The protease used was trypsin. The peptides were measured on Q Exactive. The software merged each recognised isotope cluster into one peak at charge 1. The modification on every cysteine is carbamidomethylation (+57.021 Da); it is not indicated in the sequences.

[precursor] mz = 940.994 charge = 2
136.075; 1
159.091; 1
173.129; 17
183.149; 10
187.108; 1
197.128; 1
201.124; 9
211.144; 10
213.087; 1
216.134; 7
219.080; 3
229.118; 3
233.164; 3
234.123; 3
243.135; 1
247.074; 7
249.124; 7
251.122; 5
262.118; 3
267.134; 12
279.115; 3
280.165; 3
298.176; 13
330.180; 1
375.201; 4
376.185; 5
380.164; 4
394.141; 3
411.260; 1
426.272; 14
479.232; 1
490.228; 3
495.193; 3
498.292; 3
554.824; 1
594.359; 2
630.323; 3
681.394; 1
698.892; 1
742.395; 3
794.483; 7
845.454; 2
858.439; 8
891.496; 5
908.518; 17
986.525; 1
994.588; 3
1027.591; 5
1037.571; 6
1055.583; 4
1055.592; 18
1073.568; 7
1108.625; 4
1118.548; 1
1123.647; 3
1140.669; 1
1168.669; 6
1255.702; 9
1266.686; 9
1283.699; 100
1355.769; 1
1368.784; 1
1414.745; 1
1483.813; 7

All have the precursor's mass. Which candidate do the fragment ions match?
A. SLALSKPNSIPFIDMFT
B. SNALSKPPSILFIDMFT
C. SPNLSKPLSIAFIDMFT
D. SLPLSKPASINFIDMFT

SLPLSKPASINFIDMFT (D). How many b and y ions does each candidate match? 7 for A, 6 for B, 6 for C and 12 for D.

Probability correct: 0.99
Peak identities: 173.13 is a2; 201.12 is b2; 249.12 is y2-H2O; 267.13 is y2; 280.17 is b3-H2O; 298.18 is b3; 375.20 is int. INF; 376.19 is int. FID; 380.16 is y3-H2O; 394.14 is int. DMF; 411.26 is b4; 426.27 is int. PLSK; 490.23 is int. NFID; 495.19 is y4-H2O; 498.29 is b5; 554.82 is b11++; 594.36 is int. PLSKPA; 630.32 is int. PASINF; 794.48 is b8; 994.59 is b10; 1108.63 is b11; 1255.70 is b12; 1368.78 is b13; 1483.81 is b14